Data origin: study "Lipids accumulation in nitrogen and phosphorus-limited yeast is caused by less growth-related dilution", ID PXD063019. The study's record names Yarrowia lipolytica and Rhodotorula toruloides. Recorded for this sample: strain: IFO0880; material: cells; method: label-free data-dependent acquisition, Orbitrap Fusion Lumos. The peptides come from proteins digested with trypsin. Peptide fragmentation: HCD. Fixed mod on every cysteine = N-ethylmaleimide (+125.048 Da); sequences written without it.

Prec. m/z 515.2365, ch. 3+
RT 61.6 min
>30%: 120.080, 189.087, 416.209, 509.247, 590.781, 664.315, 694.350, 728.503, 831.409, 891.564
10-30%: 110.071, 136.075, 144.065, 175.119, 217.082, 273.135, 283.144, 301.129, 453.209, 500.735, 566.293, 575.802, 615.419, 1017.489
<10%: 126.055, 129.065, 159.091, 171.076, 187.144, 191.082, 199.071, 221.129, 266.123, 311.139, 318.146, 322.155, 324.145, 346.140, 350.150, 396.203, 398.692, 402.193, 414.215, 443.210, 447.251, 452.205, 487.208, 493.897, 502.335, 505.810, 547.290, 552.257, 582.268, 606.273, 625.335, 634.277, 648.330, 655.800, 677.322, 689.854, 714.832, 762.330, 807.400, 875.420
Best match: DTFYWHQLYDR, probability 99%
Monoisotopic mass: 1542.6892 Da | Matched intensity: 70% | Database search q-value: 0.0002 | Observed mass: 1542.688 Da | Residues the ladder does not order: Y9-D10
Fragment ions: 110.071 -> imm(H), 120.080 -> imm(F), 136.075 -> imm(Y), 159.091 -> imm(W), 175.119 -> y1, 189.087 -> a2, 199.071 -> b2-H2O, 217.082 -> b2, 266.123 -> int HQ, 283.144 -> int FY-CO, 311.139 -> int FY, 322.155 -> int YW-CO, 324.145 -> int WH, 346.140 -> b3-H2O, 350.150 -> int YW, 416.209 -> y6++, 443.210 -> y9+++, 452.205 -> int WHQ, 453.209 -> y3, 487.208 -> int YWH, 500.735 -> y7-NH3++, 509.247 -> y7++, 566.293 -> y4, 582.268 -> y8-NH3++, 590.781 -> y8++, 634.277 -> int FYWH, 655.800 -> y9-NH3++, 664.315 -> y9++, 677.322 -> y5-NH3, 694.350 -> y5, 714.832 -> y10++, 831.409 -> y6, 1017.489 -> y7